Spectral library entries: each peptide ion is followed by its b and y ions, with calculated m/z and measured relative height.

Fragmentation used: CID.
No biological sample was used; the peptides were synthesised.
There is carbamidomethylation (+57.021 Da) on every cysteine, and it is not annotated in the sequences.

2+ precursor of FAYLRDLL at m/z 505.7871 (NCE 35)
792.461 (Intensität 1000) "y6"
629.398 (Intensität 357) "y5"
440.240 (Intensität 315) "b7²⁺"
219.113 (Intensität 313) "b2"
879.472 (Intensität 279) "b7"
396.734 (Intensität 256) "y6²⁺"
516.314 (Intensität 208) "y4"
382.176 (Intensität 163) "b3"
766.388 (Intensität 98) "b6"
651.361 (Intensität 81) "b5"
863.499 (Intensität 77) "y7"
383.698 (Intensität 65) "b6²⁺"
495.260 (Intensität 34) "b4"
245.186 (Intensität 20) "y2"
432.253 (Intensität 14) "y7²⁺"
360.213 (Intensität 11) "y3"
326.184 (Intensität 3) "b5²⁺"
315.203 (Intensität 1) "y5²⁺"

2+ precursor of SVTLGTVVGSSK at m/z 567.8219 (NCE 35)
734.404 (Intensität 1000) "y8"
559.309 (Intensität 908) "b6"
948.536 (Intensität 745) "y10"
474.772 (Intensität 626) "y10²⁺"
378.198 (Intensität 323) "y4"
477.267 (Intensität 317) "y5"
847.488 (Intensität 262) "y9"
677.383 (Intensität 220) "y7"
288.155 (Intensität 185) "b3"
321.177 (Intensität 171) "y3"
187.108 (Intensität 160) "b2"
401.239 (Intensität 157) "b4"
757.445 (Intensität 136) "b8"
814.467 (Intensität 122) "b9"
576.335 (Intensität 116) "y6"
658.377 (Intensität 97) "b7"
458.261 (Intensität 80) "b5"
901.499 (Intensität 79) "b10"
234.145 (Intensität 68) "y2"
988.531 (Intensität 34) "b11"
524.306 (Intensität 29) "y11²⁺"
424.248 (Intensität 15) "y9²⁺"
339.195 (Intensität 7) "y7²⁺"
1047.604 (Intensität 4) "y11"

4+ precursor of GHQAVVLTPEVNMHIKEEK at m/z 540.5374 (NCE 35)
677.345 (Intensität 1000) "y11²⁺"
451.899 (Intensität 471) "y11³⁺"
452.256 (Intensität 471) "b9²⁺"
727.869 (Intensität 246) "y12²⁺"
403.730 (Intensität 215) "b8²⁺"
485.582 (Intensität 147) "y12³⁺"
523.276 (Intensität 115) "y13³⁺"
784.411 (Intensität 103) "y13²⁺"
806.452 (Intensität 79) "b8"
592.320 (Intensität 78) "b6"
353.206 (Intensität 74) "b7²⁺"
705.404 (Intensität 58) "b7"
493.252 (Intensität 48) "b5"
628.665 (Intensität 43) "b17³⁺"
628.819 (Intensität 43) "y10²⁺"
623.333 (Intensität 42) "b12²⁺"
296.664 (Intensität 29) "b6²⁺"
833.945 (Intensität 28) "y14²⁺"
671.679 (Intensität 27) "b18³⁺"
276.155 (Intensität 27) "y2"
195.088 (Intensität 17) "b2"
505.258 (Intensität 14) "b14³⁺"
564.298 (Intensität 12) "y9²⁺"
514.763 (Intensität 11) "y8²⁺"
613.001 (Intensität 10) "y16³⁺"
516.777 (Intensität 10) "b10²⁺"
323.146 (Intensität 9) "b3"
646.377 (Intensität 9) "y5"
655.687 (Intensität 8) "y17³⁺"
701.374 (Intensität 7) "y18³⁺"
405.198 (Intensität 6) "y3"
392.222 (Intensität 5) "y6²⁺"
247.130 (Intensität 5) "b5²⁺"
533.293 (Intensität 5) "y4"
376.534 (Intensität 4) "y9³⁺"
589.322 (Intensität 4) "y15³⁺"
757.383 (Intensität 3) "b14²⁺"
419.548 (Intensität 3) "y10³⁺"
178.436 (Intensität 3) "y4³⁺"
566.311 (Intensität 3) "b11²⁺"
267.150 (Intensität 3) "y4²⁺"
783.436 (Intensität 2) "y6"
343.511 (Intensität 2) "y8³⁺"
457.742 (Intensität 2) "y7²⁺"
883.479 (Intensität 1) "y15²⁺"
216.131 (Intensität 1) "y5³⁺"
261.817 (Intensität 1) "y6³⁺"
813.925 (Intensität 1) "b15²⁺"
942.493 (Intensität 1) "b17²⁺"
1256.630 (Intensität 1) "y10"
203.103 (Intensität 1) "y3²⁺"
1127.588 (Intensität 1) "y9"
1376.699 (Intensität 1) "b13"
1028.519 (Intensität 1) "y8"
914.476 (Intensität 1) "y7"
1032.547 (Intensität 1) "b10"
1353.683 (Intensität 1) "y11"

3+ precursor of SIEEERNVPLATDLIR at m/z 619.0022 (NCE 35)
449.771 (Intensität 1000) "y8²⁺"
898.536 (Intensität 777) "y8"
827.942 (Intensität 669) "y14²⁺"
479.235 (Intensität 540) "b8²⁺"
957.464 (Intensität 454) "b8"
688.399 (Intensität 232) "y6"
584.304 (Intensität 227) "b10²⁺"
527.762 (Intensität 148) "b9²⁺"
556.327 (Intensität 94) "y10²⁺"
401.245 (Intensität 94) "y7²⁺"
401.287 (Intensität 94) "y3"
858.395 (Intensität 85) "b7"
670.346 (Intensität 85) "b12²⁺"
801.483 (Intensität 81) "y7"
763.420 (Intensität 79) "y13²⁺"
516.314 (Intensität 67) "y4"
784.402 (Intensität 64) "b14²⁺"
840.944 (Intensität 59) "b15²⁺"
499.306 (Intensität 43) "y9²⁺"
201.123 (Intensität 40) "b2"
201.147 (Intensität 40) "y3²⁺"
429.701 (Intensität 38) "b7²⁺"
698.899 (Intensität 36) "y12²⁺"
634.378 (Intensität 25) "y11²⁺"
744.352 (Intensität 25) "b6"
727.860 (Intensität 23) "b13²⁺"
288.203 (Intensität 20) "y2"
330.166 (Intensität 17) "b3"
459.209 (Intensität 12) "b4"
1167.600 (Intensität 8) "b10"
344.703 (Intensität 7) "y6²⁺"
175.119 (Intensität 5) "y1"
309.184 (Intensität 5) "y5²⁺"
1238.638 (Intensität 3) "b11"
997.604 (Intensität 3) "y9"
1054.516 (Intensität 2) "b9"
1111.647 (Intensität 2) "y10"
617.362 (Intensität 1) "y5"
1454.712 (Intensität 1) "b13"
1267.748 (Intensität 1) "y11"

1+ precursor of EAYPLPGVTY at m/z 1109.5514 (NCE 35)
536.271 (Intensität 1000) "y5"
746.408 (Intensität 782) "y7"
827.430 (Intensität 441) "b8"
909.472 (Intensität 282) "y8"
928.477 (Intensität 234) "b9"
728.361 (Intensität 49) "b7"
574.287 (Intensität 30) "b5"
649.356 (Intensität 17) "y6"
671.340 (Intensität 9) "b6"
364.150 (Intensität 7) "b3"
382.197 (Intensität 6) "y3"
980.509 (Intensität 4) "y9"
439.219 (Intensität 4) "y4"
461.203 (Intensität 3) "b4"

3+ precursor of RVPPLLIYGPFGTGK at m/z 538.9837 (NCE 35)
663.346 (Intensität 1000) "y7"
395.271 (Intensität 998) "b7²⁺"
505.313 (Intensität 924) "b9²⁺"
476.803 (Intensität 846) "b8²⁺"
826.409 (Intensität 640) "y8"
676.450 (Intensität 589) "b6"
413.708 (Intensität 459) "y8²⁺"
606.325 (Intensität 443) "y6"
789.535 (Intensität 423) "b7"
470.250 (Intensität 296) "y9²⁺"
563.366 (Intensität 147) "b5"
338.729 (Intensität 141) "b6²⁺"
706.408 (Intensität 89) "b13²⁺"
526.792 (Intensität 87) "y10²⁺"
627.374 (Intensität 51) "b11²⁺"
939.493 (Intensität 50) "y9"
303.666 (Intensität 48) "y6²⁺"
362.203 (Intensität 35) "y4"
655.885 (Intensität 26) "b12²⁺"
204.134 (Intensität 23) "y2"
332.177 (Intensität 17) "y7²⁺"
305.182 (Intensität 15) "y3"
509.272 (Intensität 13) "y5"
1009.619 (Intensität 12) "b9"
734.919 (Intensität 9) "b14²⁺"
225.645 (Intensität 9) "b4²⁺"
282.187 (Intensität 8) "b5²⁺"
1052.578 (Intensität 5) "y10"
952.598 (Intensität 4) "b8"
680.387 (Intensität 3) "y13²⁺"
256.177 (Intensität 3) "b2"
353.230 (Intensität 3) "b3"
729.921 (Intensität 3) "y14²⁺"
583.334 (Intensität 2) "y11²⁺"
553.840 (Intensität 2) "b10²⁺"
450.282 (Intensität 1) "b4"

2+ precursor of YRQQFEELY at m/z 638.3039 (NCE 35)
547.767 (Intensität 1000) "b8²⁺"
981.442 (Intensität 251) "b7"
1094.526 (Intensität 158) "b8"
295.165 (Intensität 125) "y2"
852.400 (Intensität 119) "b6"
723.357 (Intensität 112) "b5"
491.225 (Intensität 111) "b7²⁺"
576.289 (Intensität 63) "b4"
553.250 (Intensität 45) "y4"
700.319 (Intensität 37) "y5"
320.172 (Intensität 32) "b2"
424.208 (Intensität 28) "y3"
956.436 (Intensität 23) "y7"
448.230 (Intensität 19) "b3"
182.081 (Intensität 17) "y1"
426.704 (Intensität 11) "b6²⁺"
828.377 (Intensität 9) "y6"
556.772 (Intensität 6) "y8²⁺"
362.182 (Intensität 2) "b5²⁺"
1112.537 (Intensität 1) "y8"

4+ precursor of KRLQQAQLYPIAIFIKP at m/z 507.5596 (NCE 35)
705.914 (Intensität 1000) "b12²⁺"
892.533 (Intensität 682) "b15²⁺"
470.945 (Intensität 456) "b12³⁺"
670.396 (Intensität 386) "b11²⁺"
409.572 (Intensität 386) "b10³⁺"
565.327 (Intensität 306) "b9²⁺"
762.456 (Intensität 263) "b13²⁺"
449.792 (Intensität 235) "y8²⁺"
483.796 (Intensität 234) "b8²⁺"
688.439 (Intensität 214) "y6"
595.358 (Intensität 208) "b15³⁺"
617.402 (Intensität 156) "y5"
309.205 (Intensität 154) "y5²⁺"
835.991 (Intensität 123) "b14²⁺"
613.854 (Intensität 117) "b10²⁺"
377.221 (Intensität 104) "b9³⁺"
357.250 (Intensität 102) "y3"
898.576 (Intensität 62) "y8"
252.663 (Intensität 57) "y4²⁺"
244.166 (Intensität 54) "y2"
344.723 (Intensität 52) "y6²⁺"
242.485 (Intensität 44) "b6³⁺"
687.413 (Intensität 33) "y12²⁺"
427.254 (Intensität 20) "b7²⁺"
401.265 (Intensität 15) "y7²⁺"
801.523 (Intensität 14) "y7"
633.712 (Intensität 13) "y16³⁺"
654.405 (Intensität 10) "b5"
398.287 (Intensität 9) "b3"
531.323 (Intensität 8) "y9²⁺"
363.224 (Intensität 7) "b6²⁺"
751.443 (Intensität 4) "y13²⁺"
218.806 (Intensität 3) "b5³⁺"
285.172 (Intensität 3) "b7³⁺"
285.203 (Intensität 3) "b2"
725.442 (Intensität 3) "b6"
815.472 (Intensität 3) "y14²⁺"
176.120 (Intensität 1) "b4³⁺"
179.128 (Intensität 1) "y3²⁺"
1174.723 (Intensität 1) "y10"
853.500 (Intensität 1) "b7"
966.584 (Intensität 1) "b8"
1129.648 (Intensität 1) "b9"
504.318 (Intensität 1) "y4"
1061.639 (Intensität 1) "y9"
1226.700 (Intensität 1) "b10"

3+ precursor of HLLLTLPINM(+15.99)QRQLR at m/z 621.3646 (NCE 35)
806.472 (Intensität 1000) "y13²⁺"
749.930 (Intensität 285) "y12²⁺"
863.014 (Intensität 224) "y14²⁺"
693.388 (Intensität 156) "y11²⁺"
251.150 (Intensität 147) "b2"
346.229 (Intensität 79) "b6²⁺"
586.322 (Intensität 70) "y9²⁺"
844.487 (Intensität 49) "b14²⁺"
642.864 (Intensität 43) "y10²⁺"
364.234 (Intensität 39) "b3"
477.318 (Intensität 38) "b4"
578.366 (Intensität 23) "b5"
691.450 (Intensität 17) "b6"
508.319 (Intensität 11) "b9²⁺"
723.916 (Intensität 7) "b12²⁺"
645.866 (Intensität 6) "b11²⁺"
572.363 (Intensität 6) "y4"
537.795 (Intensität 6) "y8²⁺"
901.587 (Intensität 4) "b8"
787.945 (Intensität 4) "b13²⁺"
788.503 (Intensität 3) "b7"
394.755 (Intensität 3) "b7²⁺"
700.421 (Intensität 3) "y5"
416.262 (Intensität 3) "y3"
424.232 (Intensität 3) "y6²⁺"
451.297 (Intensität 3) "b8²⁺"
288.203 (Intensität 2) "y2"
481.253 (Intensität 2) "y7²⁺"
847.457 (Intensität 2) "y6"
1015.630 (Intensität 2) "b9"
239.163 (Intensität 1) "b4²⁺"
175.119 (Intensität 1) "y1"
1074.584 (Intensität 1) "y8"
1290.724 (Intensität 1) "b11"
1162.665 (Intensität 1) "b10"